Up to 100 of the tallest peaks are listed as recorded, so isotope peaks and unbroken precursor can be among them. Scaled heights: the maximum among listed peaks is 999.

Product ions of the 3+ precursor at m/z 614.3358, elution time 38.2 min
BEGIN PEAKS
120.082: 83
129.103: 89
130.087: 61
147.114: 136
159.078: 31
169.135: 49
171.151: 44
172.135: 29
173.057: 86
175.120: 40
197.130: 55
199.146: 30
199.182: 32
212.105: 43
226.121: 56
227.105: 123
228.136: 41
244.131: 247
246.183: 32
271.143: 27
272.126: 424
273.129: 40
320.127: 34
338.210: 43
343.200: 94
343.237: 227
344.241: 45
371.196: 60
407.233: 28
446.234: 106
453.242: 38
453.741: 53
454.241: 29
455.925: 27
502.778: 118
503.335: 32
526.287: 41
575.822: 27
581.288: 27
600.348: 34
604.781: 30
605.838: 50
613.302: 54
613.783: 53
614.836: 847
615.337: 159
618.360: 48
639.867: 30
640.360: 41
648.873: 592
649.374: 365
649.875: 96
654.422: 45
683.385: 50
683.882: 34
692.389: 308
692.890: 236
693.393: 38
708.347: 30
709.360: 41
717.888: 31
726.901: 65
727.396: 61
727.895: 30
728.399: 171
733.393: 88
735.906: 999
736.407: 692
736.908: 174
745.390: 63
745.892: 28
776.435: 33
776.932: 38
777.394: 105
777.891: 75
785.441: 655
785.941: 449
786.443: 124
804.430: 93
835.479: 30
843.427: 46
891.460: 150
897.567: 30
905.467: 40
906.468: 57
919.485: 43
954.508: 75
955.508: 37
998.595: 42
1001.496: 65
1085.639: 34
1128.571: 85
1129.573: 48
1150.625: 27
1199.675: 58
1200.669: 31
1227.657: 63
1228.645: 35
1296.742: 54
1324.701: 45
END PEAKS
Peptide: N[+0.9840]GVVSSPNSTSRPTLPVK (almost certain, 99%)
PTMs: deamidation on N1
Calculated mass: 1839.9690 Da
Mass error: +9.0 ppm
Share of listed intensity explained: 65%
Source protein: SUZ RNA-binding domain-containing (SZRD1, Q7Z422)
Position in protein: 69-86
Species: Homo sapiens
Observed mass: 1839.986 Da
Matched peaks:
735.906: y14^2
736.407: y14^2 isotope
785.441: y15^2
648.873: y12^2
785.941: y15^2 isotope
272.126: b3
649.374: y12^2 isotope
692.389: y13^2
244.131: a3
692.890: y13^2 isotope
343.237: y3
736.908: y14^2 2nd isotope
147.114: y1
786.443: y15^2 2nd isotope
649.875: y12^2 2nd isotope
343.200: a4
129.103: y1-18
173.057: b2
726.901: y14-18^2
727.396: y14-18^2 isotope
130.087: y1-17
371.196: b4
1199.675: y11
197.130: PV internal
1296.742: y12
683.385: y13-18^2
169.135: PV-28 internal
344.241: y3 isotope
654.422: y6
171.151: VV-28 internal
212.105: PN internal
640.360: y12-17^2
273.129: b3 isotope
693.393: y13^2 2nd isotope
776.932: y15-17^2
683.882: y13-18^2 isotope
600.348: y11^2
1085.639: y10
776.435: y15-18^2
246.183: y2
1200.669: y11 isotope
727.895: y14-18^2 2nd isotope
639.867: y12-18^2
199.146: VV internal
897.567: y8

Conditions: This one is from Homo sapiens. Ions fragmented via HCD.